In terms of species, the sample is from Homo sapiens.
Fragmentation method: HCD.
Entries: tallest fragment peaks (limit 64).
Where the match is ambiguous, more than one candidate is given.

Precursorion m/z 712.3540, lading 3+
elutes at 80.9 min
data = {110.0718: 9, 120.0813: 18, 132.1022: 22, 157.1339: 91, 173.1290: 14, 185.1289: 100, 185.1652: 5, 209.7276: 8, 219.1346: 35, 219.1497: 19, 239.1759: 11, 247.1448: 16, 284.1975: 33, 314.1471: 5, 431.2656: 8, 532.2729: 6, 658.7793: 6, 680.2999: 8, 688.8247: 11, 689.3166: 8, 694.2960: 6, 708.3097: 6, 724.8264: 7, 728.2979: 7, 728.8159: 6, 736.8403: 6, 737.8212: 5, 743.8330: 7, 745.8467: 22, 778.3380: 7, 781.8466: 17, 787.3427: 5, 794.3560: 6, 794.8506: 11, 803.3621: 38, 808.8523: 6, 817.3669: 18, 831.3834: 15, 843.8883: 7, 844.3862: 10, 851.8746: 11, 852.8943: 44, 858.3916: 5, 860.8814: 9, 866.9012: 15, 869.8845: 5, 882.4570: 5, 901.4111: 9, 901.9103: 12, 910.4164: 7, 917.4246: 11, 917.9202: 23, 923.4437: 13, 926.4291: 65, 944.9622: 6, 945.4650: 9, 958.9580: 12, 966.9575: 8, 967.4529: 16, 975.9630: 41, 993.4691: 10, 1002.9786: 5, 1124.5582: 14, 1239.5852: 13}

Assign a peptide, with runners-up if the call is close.
* ALVFVDNHDNQRGHGAGGASI, confident

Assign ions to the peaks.
185.13 -> b(2), 157.13 -> a(2), 926.43 -> y(18)++, 852.89 -> y(17)++, 975.96 -> y(19)++, 803.36 -> y(16)++, 219.13 -> y(2), 284.20 -> b(3), 917.92 -> y(18)-NH3++, 745.85 -> y(15)++, 132.10 -> y(1), 219.15 -> int VF-CO, 120.08 -> immonium F, 247.14 -> int VF, 967.45 -> y(19)-NH3++, 1124.56 -> y(12), 1239.59 -> y(13), 923.44 -> b(18)++, 958.96 -> b(19)++, 917.42 -> y(18)-H2O++, 688.82 -> y(14)++, 794.85 -> y(16)-NH3++, 844.39 -> y(17)-NH3++, 110.07 -> immonium H, 966.96 -> y(19)-H2O++, 431.27 -> b(4), 843.89 -> y(17)-H2O++, 532.27 -> y(7), 794.36 -> y(16)-H2O++, 736.84 -> y(15)-H2O++, 882.46 -> y(10)